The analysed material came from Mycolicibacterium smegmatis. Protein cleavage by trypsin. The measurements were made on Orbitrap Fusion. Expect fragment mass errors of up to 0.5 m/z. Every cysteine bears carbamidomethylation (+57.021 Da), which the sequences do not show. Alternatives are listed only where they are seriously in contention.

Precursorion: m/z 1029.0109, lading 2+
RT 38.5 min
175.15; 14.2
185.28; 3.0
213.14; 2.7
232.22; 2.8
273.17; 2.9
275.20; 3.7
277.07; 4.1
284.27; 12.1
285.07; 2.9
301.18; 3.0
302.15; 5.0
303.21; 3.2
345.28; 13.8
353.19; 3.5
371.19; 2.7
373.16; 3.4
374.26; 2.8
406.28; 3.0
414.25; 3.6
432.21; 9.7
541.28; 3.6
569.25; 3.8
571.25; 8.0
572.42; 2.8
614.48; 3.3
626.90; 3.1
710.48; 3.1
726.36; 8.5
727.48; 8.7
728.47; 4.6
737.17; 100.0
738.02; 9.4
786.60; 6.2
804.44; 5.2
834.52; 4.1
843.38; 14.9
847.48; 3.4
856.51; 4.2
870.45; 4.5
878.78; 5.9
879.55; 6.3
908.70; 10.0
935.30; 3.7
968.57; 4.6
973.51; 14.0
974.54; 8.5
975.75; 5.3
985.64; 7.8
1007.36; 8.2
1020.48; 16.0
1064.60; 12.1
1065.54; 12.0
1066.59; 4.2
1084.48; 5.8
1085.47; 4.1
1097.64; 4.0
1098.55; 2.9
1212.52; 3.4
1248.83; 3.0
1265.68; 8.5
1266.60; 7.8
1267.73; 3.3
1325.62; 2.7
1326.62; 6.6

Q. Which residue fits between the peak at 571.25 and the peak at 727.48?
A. The difference is 156.23, which corresponds to arginine (R), residue mass 156.10.

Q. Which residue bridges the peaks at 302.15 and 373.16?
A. Observed 71.01, residue mass 71.04, matched to alanine (A).

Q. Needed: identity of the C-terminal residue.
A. Arginine (R)

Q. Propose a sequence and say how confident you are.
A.
1. STIAPDGTVTEEERPEGIR (confidence 99%)

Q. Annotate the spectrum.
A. 175.15: y1 +R | 345.28: y3 +GI | 571.25: y5 +PE | 727.48: y6 +R | 856.51: y7 +E | 737.17: y13^2 | 843.38: y15^2 +PD | 302.15: b3 +STI | 373.16: b4 +A | 710.48: y6-17 | 968.57: y8-17 | 1097.64: y9-17 | 284.27: b3-18 | 726.36: b8-17 | 614.48: a7 | 572.42: y5 isotope | 728.47: y6 isotope | 1098.55: y9-17 isotope

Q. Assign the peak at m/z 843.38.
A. That peak, m/z 843.38, is y15^2: the last 15 residues (PDGTVTEEERPEGIR), charge 2+.

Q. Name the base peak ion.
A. m/z 737.17 = y13^2; the last 13 residues (GTVTEEERPEGIR), charge 2+.

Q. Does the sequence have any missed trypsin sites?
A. None were missed.